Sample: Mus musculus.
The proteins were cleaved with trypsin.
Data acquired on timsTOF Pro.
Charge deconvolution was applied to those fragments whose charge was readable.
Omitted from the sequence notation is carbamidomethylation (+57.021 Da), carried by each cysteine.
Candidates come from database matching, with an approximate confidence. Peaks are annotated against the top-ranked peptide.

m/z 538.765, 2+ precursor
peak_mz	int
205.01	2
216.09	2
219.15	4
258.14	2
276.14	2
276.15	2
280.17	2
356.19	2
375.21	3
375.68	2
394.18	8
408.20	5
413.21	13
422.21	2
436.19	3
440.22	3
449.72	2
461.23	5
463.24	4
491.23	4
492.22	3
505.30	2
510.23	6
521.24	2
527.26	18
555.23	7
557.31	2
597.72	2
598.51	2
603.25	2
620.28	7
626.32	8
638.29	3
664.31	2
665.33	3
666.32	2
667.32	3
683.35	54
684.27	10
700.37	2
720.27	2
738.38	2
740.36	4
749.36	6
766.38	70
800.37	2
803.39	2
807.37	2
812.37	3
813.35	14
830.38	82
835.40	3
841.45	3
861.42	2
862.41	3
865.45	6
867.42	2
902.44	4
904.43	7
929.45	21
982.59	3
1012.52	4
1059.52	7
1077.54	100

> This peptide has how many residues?
It contains 9 residues.

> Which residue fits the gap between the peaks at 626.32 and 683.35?
The residue matching the gap of 57.03 is glycine (G), residue mass 57.02.

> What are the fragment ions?
276.15 [y2 +EK], 413.21 [y3 +H], 527.26 [y4 +N], 626.32 [y5 +V], 683.35 [y6 +G], 830.38 [y7 +M[+15.9949]], 929.45 [y8 +V], 394.18 [b3 +FVM[+15.9949]], 664.31 [b6 +GVN], 258.14 [y2-H2O], 510.23 [y4-NH3], 665.33 [y6-H2O], 666.32 [y6-NH3], 766.38 [y7-CH4SO], 812.37 [y7-H2O], 813.35 [y7-NH3], 865.45 [y8-CH4SO], 219.15 [a2], 408.20 [internal-GVNH]

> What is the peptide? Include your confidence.
FVM[+15.9949]GVNHEK
How sure: near certain, 99%

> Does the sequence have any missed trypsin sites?
The peptide contains none.